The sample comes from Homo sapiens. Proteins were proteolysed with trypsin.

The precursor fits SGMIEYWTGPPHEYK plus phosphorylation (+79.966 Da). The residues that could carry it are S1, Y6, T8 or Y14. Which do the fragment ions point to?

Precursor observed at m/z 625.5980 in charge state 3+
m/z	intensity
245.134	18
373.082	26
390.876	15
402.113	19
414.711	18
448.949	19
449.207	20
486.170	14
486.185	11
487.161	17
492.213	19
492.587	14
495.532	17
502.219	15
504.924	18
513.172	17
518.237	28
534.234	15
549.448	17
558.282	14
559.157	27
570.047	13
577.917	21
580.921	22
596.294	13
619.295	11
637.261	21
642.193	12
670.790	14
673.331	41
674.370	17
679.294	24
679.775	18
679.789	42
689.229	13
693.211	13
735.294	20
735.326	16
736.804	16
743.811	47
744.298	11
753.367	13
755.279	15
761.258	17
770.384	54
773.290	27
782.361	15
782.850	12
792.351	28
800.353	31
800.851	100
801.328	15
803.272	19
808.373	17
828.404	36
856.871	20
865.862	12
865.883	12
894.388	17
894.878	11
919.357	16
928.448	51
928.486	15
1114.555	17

It is on Y6, making the peptide SGMIEY[+79.9663]WTGPPHEYK. The fragment evidence, b6 at 761.258 and y8 at 928.448, agrees with Y6 but not with T8. b5 at 518.237, y11^2 at 743.811 and y12^2 at 800.353 will fit Y6 but will not fit S1. It is Y6, and not Y14, that fits y5 at 673.331, y6 at 770.384 and y8 at 928.448.

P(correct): 99%
Annotated peaks: 770.384 [y6], 928.448 [y8], 743.811 [y11^2], 673.331 [y5], 800.353 [y12^2], 518.237 [b5], 559.157 [int. EY[+79.9663]W], 679.294 [y10^2], 735.294 [y11-17^2], 856.871 [y13-18^2], 761.258 [b6], 894.388 [y14^2], 753.367 [y6-17], 865.862 [y13^2]